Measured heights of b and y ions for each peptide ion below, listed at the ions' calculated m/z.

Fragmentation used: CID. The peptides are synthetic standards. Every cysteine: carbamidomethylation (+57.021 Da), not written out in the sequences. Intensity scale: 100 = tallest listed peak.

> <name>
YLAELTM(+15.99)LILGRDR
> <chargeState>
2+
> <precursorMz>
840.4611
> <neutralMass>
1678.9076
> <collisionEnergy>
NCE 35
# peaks
277.155: 9% b2+
290.146: 6% y2+
348.192: 7% b3+
421.764: 2% y7++
446.247: 1% y3+
477.234: 11% b4+
495.282: 4% y8++
503.268: 7% y4+
545.805: 8% y9++
590.318: 8% b5+
602.348: 45% y10++
616.353: 11% y5+
666.869: 8% y11++
691.366: 18% b6+
695.892: 10% b12++
702.387: 6% y12++
729.437: 18% y6+
753.405: 6% b13++
842.521: 2% y7+
951.486: 10% b8+
989.556: 2% y8+
1064.570: 17% b9+
1090.604: 3% y9+
1177.654: 15% b10+
1203.688: 1% y10+
1234.675: 5% b11+
1390.776: 12% b12+
1505.803: 100% b13+
//

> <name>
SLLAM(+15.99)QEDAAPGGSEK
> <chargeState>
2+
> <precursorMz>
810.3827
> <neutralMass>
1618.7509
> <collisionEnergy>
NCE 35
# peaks
276.155: 1% y2+
314.207: 2% b3+
363.187: 1% y3+
385.245: 1% b4+
416.196: 1% y9++
420.209: 1% y4+
477.230: 2% y5+
532.280: 2% b5+
544.746: 1% y11++
574.283: 100% y6+
618.264: 3% y12++
645.320: 19% y7+
653.783: 5% y13++
660.339: 2% b6+
710.325: 18% y14++
716.357: 7% y8+
766.867: 1% y15++
789.381: 5% b7+
831.384: 8% y9+
904.408: 4% b8+
960.427: 7% y10+
975.445: 8% b9+
1046.482: 40% b10+
1088.485: 7% y11+
1143.535: 1% b11+
1200.557: 1% b12+
1235.521: 8% y12+
1257.578: 1% b13+
1306.558: 5% y13+
1344.610: 1% b14+
1419.642: 1% y14+
1473.653: 1% b15+
//

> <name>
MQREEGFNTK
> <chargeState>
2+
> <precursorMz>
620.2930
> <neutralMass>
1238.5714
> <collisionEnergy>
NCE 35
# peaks
248.160: 27% y2+
260.106: 7% b2+
362.203: 20% y3+
366.161: 2% b6++
412.693: 5% y7++
416.207: 21% b3+
490.743: 7% y8++
496.716: 14% b8++
509.272: 13% y4+
545.250: 30% b4+
547.240: 23% b9++
554.773: 16% y9++
566.293: 64% y5+
674.293: 92% b5+
695.336: 23% y6+
731.314: 24% b6+
824.378: 33% y7+
878.383: 87% b7+
980.480: 16% y8+
992.425: 100% b8+
1093.473: 63% b9+
1108.538: 2% y9+
//

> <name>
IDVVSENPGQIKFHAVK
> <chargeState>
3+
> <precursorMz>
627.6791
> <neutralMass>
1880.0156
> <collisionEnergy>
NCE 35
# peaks
229.118: 8% b2+
246.181: 1% y2+
301.176: 1% y5++
317.218: 1% y3+
328.187: 16% b3+
365.224: 1% y6++
421.766: 1% y7++
427.255: 9% b4+
454.277: 1% y4+
514.287: 5% b5+
514.306: 5% y9++
562.832: 10% y10++
601.346: 3% y5+
619.854: 11% y11++
640.846: 1% b12++
643.330: 2% b6+
684.375: 18% y12++
714.380: 1% b13++
727.891: 98% y13++
757.373: 2% b7+
777.425: 68% y14++
782.910: 1% b14++
818.428: 5% b15++
826.960: 100% y15++
842.525: 3% y7+
854.425: 1% b8+
867.962: 2% b16++
884.473: 27% y16++
911.447: 1% b9+
970.583: 1% y8+
1027.605: 1% y9+
1039.505: 1% b10+
1124.657: 1% y10+
1152.589: 1% b11+
1238.700: 1% y11+
1454.775: 1% y13+
//